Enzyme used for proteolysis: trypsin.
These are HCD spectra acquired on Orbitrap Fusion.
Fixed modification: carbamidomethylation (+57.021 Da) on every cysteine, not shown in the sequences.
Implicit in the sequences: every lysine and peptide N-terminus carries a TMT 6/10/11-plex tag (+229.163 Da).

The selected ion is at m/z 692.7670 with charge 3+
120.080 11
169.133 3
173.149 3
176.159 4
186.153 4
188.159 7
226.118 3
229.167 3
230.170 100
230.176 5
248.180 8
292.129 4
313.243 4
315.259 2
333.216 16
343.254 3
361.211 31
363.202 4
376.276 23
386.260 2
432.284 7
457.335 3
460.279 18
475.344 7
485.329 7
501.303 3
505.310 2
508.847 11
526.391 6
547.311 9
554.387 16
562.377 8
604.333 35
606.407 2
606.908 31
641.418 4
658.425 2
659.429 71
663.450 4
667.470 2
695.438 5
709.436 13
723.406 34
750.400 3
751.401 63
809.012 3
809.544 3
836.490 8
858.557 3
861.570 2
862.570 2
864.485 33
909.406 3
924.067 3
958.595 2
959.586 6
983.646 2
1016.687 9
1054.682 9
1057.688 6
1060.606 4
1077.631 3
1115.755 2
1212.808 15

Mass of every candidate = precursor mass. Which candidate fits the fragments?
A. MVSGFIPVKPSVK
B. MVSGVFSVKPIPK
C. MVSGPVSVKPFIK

Option A.

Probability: 99%
Annotated peaks:
cleaved tag 230.17
y4 659.43
b5 751.40
b4 604.33
a5 723.41
b6 864.49
y7++ 606.91
b1 361.21
y1 376.28
b2 460.28
a1 333.22
int(PVK) 554.39
y7 1212.81
b9++ 709.44
y5++ 508.85
immonium F 120.08
b3 547.31
y5 1016.69
y3 562.38
a6 836.49
y2 475.34
a2 432.28
b8 1060.61
y8++ 663.45
int(SGF) 292.13
y4-H2O 641.42
y2-H2O 457.34
y11++ 809.01
int(IPVK) 667.47
y6 1115.76